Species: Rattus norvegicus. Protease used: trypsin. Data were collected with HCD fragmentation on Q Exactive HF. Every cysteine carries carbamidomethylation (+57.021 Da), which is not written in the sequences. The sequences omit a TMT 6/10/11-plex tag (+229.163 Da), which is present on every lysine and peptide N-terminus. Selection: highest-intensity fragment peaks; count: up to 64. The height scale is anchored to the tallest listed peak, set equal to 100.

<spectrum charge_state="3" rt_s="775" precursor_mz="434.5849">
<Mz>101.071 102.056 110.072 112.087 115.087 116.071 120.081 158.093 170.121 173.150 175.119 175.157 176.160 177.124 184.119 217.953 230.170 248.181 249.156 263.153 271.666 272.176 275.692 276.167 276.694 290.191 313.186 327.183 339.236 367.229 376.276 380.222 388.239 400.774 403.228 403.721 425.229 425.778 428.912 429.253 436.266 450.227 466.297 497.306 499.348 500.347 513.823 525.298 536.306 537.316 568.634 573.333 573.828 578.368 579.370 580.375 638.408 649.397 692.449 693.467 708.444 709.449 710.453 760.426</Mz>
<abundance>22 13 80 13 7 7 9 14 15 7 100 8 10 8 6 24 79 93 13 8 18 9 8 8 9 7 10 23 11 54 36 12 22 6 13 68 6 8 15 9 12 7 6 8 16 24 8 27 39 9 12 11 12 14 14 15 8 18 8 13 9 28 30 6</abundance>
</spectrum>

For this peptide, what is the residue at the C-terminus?
Lysine, written K.

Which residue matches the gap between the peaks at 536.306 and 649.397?
Observed 113.091, residue mass 113.084, matched to leucine or isoleucine (L/I).

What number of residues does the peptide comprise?
It contains 7 residues.

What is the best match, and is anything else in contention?
TGHQICK - 98%

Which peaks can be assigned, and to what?
101.071 [Q immonium], 110.072 [H immonium], 230.170 [intact tag], 263.153 [b3^2+], 327.183 [b4^2+], 376.276 [y1], 388.239 [b2], 428.912 [parent-NH3^3+], 497.306 [a3], 525.298 [b3], 536.306 [y2], 649.397 [y3], 760.426 [y4-NH3]